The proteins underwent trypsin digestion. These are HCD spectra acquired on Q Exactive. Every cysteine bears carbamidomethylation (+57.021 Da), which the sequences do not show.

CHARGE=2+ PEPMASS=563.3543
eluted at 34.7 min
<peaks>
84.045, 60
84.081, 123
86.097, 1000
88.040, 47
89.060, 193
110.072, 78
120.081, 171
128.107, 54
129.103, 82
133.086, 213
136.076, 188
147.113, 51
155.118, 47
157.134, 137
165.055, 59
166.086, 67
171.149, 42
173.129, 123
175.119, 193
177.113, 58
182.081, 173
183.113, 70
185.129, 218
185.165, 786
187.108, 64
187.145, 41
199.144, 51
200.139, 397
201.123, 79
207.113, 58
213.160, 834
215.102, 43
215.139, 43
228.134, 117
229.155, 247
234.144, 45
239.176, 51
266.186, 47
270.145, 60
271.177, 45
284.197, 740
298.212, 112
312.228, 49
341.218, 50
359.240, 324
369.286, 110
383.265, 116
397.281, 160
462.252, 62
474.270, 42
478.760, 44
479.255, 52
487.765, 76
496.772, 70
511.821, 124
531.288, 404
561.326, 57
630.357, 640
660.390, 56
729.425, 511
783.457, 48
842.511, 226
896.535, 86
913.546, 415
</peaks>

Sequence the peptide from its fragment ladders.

The precursor ion (m/z 563.3543, charge 2+) has a neutral mass of 1124.694 Da.

y-ion series, C-terminus onward, starting at 19.018 (water plus a proton):
y1 175.119: +156.101 = R
y3 359.240: +184.121 = perhaps A + L/I (order unknown)
y4 474.270: +115.030 = D
y5 531.288: +57.018 = G
y6 630.357: +99.069 = V
y7 729.425: +99.068 = V
y8 842.511: +113.086 = L/I
y9 913.546: +71.035 = A
From the last y ion to the whole peptide (MH+): 212.16 = perhaps L/I + V (order unknown)

Reading from the N-terminal end, the b series starts at a proton (1.007):
b2 213.160: +212.153 = perhaps L/I + V (order unknown)
b3 284.197: +71.037 = A
b4 397.281: +113.084 = L/I

Sequence with mass gaps: (212.153 Da)ALVVGD(184.121 Da)R. Each L may be isoleucine.

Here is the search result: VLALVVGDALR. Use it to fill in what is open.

The gap of 212.153 is VL, calculated 212.152.
The gap of 184.121 is AL, calculated 184.121.
The whole peptide comes to 1124.692 Da, against 1124.694 measured.

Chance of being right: 99%
Labelled peaks: 86.097 [imm. L/I]; 88.040 [imm. D]; 157.134 [int. LA-28]; 171.149 [int. VV-28]; 175.119 [y1]; 185.129 [int. LA]; 185.165 [a2]; 199.144 [int. VV]; 213.160 [b2]; 266.186 [b3-18]; 271.177 [y2-17]; 284.197 [b3]; 298.212 [int. LAL]; 312.228 [int. LVV]; 359.240 [y3]; 369.286 [a4]; 383.265 [int. ALVV]; 397.281 [b4]; 474.270 [y4]; 531.288 [y5]; 630.357 [y6]; 729.425 [y7]; 842.511 [y8]; 913.546 [y9]